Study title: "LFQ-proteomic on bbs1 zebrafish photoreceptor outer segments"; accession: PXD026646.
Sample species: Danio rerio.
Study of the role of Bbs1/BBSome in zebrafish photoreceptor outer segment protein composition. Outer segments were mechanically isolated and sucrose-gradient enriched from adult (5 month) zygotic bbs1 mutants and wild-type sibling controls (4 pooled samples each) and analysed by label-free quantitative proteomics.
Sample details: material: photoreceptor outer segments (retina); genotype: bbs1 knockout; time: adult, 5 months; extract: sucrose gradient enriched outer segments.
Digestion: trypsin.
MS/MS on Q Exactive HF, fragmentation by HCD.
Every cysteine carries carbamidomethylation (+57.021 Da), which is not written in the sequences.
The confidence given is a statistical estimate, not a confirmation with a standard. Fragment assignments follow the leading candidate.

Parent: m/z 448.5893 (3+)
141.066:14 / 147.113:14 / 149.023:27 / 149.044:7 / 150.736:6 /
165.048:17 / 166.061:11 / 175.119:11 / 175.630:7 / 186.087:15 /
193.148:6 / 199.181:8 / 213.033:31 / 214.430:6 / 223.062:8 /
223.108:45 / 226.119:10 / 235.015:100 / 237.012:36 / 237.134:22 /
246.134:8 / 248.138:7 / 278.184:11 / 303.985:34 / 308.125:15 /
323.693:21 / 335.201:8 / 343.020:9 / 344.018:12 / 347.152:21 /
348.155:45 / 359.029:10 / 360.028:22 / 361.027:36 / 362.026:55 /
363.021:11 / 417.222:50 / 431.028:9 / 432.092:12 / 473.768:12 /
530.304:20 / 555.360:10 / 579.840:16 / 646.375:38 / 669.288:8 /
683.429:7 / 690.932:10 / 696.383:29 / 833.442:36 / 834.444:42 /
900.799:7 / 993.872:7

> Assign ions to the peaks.
mz,ion
175.119,y1
696.383,y6
833.442,y7
417.222,y7^2
473.768,y8^2
530.304,y9^2
579.840,y10^2
186.087,b3
834.444,b9

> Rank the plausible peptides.
GGAVLIHGEVVHR
Posterior probability: 99%

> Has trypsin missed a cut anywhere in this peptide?
None were missed.

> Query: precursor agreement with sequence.
By calculation the m/z is 448.5896, which means an error of -0.7 ppm.

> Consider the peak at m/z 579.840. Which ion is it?
The ion y10^2 accounts for m/z 579.840: the last 10 residues (VLIHGEVVHR), charge 2+.

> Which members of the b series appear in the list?
b3 and b9.